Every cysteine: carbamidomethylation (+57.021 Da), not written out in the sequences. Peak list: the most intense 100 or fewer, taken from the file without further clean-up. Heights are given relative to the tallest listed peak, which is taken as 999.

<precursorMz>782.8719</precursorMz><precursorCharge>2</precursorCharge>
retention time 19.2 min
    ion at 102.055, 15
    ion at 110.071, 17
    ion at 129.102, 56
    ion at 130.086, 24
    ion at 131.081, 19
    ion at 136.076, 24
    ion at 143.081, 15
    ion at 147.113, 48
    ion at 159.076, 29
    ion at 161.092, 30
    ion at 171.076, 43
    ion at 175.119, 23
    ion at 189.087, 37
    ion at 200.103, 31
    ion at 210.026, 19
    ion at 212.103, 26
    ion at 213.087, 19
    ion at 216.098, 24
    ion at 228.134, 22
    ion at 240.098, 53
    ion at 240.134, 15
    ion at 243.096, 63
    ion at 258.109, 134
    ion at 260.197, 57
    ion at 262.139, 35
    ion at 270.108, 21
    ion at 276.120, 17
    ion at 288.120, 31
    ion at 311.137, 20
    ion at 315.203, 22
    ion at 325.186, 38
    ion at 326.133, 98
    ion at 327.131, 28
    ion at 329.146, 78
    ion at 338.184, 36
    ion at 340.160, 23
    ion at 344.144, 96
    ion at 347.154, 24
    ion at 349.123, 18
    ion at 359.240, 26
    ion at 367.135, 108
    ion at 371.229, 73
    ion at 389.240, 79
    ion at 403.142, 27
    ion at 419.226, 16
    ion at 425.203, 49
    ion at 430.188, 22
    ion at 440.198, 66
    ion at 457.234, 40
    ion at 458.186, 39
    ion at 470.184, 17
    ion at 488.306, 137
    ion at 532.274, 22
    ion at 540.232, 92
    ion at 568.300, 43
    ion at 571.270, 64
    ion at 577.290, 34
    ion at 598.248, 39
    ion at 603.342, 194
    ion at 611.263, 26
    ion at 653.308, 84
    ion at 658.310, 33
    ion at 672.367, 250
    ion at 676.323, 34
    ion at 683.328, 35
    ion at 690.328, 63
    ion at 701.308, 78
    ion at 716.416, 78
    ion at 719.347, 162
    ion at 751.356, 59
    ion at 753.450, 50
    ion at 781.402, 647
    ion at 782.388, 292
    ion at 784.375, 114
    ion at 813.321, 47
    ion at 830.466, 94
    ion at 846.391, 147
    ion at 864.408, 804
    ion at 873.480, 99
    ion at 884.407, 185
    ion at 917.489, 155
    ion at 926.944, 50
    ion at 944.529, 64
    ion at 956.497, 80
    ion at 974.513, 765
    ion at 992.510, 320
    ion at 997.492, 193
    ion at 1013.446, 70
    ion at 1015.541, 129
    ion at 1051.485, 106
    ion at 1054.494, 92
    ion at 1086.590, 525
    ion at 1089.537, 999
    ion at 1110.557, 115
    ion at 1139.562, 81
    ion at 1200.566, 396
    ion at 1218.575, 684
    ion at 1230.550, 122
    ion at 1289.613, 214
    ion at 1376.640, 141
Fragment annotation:
mz,ion
147.113,y1
260.197,y2
389.240,y3
488.306,y4
603.342,y5
716.416,y6
830.466,y7
917.489,y8
974.513,y9
1089.537,y10
1218.575,y11
1289.613,y12
1376.640,y13
189.087,b2
276.120,b3
347.154,b4
129.102,y1-H2O
130.086,y1-NH3
371.229,y3-H2O
956.497,y9-H2O
1200.566,y11-H2O
171.076,b2-H2O
258.109,b3-H2O
329.146,b4-H2O
458.186,b5-H2O
161.092,a2
131.081,int(SA-CO)
159.076,int(SA)
228.134,int(NL)
270.108,int(SAE-H2O)
288.120,int(SAE)
326.133,int(DVE-H2O)
344.144,int(DVE)
403.142,int(SAED)
102.055,E immonium
ID: STSAEDGSNLDVELK
Certainty: 99%
Chemical formula: C63H105N17O29; Calculated monoisotopic mass: 1563.7264 Da; Explained intensity: 45%; Bonds covered: 13 of 14; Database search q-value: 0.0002; Precursor neutral mass: 1563.729 Da; Order not fixed by the main ion series: S1-T2

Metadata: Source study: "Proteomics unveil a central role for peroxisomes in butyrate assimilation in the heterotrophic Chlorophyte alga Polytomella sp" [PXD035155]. Taxon: Polytomella sp. SAG 198.80. Experimental condition: strain: SAG 198.80; material: cells; medium: HAP medium with acetate (1 gC/L); time: exponential growth phase. Proteins were proteolysed with trypsin. Instrument for these spectra: Q Exactive HF.